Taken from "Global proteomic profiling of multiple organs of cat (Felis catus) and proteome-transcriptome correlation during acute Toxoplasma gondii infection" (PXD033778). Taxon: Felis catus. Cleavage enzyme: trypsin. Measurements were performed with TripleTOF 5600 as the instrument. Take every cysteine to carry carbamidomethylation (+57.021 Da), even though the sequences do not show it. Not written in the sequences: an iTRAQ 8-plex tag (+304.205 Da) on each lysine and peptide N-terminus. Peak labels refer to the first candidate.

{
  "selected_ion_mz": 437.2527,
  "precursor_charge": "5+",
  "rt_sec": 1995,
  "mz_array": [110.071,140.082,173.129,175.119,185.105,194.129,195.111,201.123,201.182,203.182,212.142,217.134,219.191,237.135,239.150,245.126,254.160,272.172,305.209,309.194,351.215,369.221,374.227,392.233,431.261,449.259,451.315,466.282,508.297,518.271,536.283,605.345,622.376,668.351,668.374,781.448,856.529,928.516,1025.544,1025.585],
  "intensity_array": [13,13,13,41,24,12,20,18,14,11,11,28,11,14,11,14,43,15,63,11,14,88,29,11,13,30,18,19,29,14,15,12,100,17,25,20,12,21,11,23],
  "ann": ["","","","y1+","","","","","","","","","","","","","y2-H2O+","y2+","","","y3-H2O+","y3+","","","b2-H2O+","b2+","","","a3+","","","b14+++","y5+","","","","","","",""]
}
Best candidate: SGSPFLSIVRPDPRPPR, good
Molecular formula: C91[13C]7H160N29[15N]O26; Protein match: C4a anaphylatoxin (A0ABI7YU38); Taxon: Felis catus; Residues the ladder does not order: S1-G2, S3-D12, P13-R14